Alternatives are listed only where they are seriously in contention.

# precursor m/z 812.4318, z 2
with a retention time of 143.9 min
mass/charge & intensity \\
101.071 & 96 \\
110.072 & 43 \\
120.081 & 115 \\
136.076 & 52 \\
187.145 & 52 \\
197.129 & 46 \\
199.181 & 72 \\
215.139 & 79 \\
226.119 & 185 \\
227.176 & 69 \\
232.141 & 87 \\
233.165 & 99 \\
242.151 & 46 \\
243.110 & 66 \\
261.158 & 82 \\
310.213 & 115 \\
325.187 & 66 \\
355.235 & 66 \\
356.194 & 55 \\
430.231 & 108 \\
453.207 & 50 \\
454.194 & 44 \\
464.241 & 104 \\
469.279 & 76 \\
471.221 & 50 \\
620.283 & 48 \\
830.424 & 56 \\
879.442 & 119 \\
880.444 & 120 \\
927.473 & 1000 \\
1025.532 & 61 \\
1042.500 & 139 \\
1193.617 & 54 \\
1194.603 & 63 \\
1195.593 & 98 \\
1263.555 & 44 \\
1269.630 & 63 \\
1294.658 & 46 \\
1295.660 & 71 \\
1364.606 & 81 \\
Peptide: ILQNLDPPIC[Carbamidomethyl]IDGR
Confidence: 0.99
Mods: carbamidomethylation on C10
Backbone bonds with an ion: 8 of 13
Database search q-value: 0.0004
Precursor neutral mass: 1622.849 Da
Order not shown by the fragments: P8-I9, C10-D12, G13-R14
Peak identities: immonium Q at 101.071, a_2 at 199.181, b_2 at 227.176, y_2 at 232.141, int. LQ at 242.151, int. QN at 243.110, b_3 at 355.235, int. LQN at 356.194, y_8^2+ at 464.241, b_4 at 469.279, int. QNLD at 471.221, y_5 at 620.283, y_7 at 830.424, y_8 at 927.473, y_9 at 1042.500, y_11 at 1269.630

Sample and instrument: Sample conditions: organism: Gallus gallus; fraction: high-pH fraction 7. The proteins underwent trypsin digestion. Acquired on Q Exactive with HCD.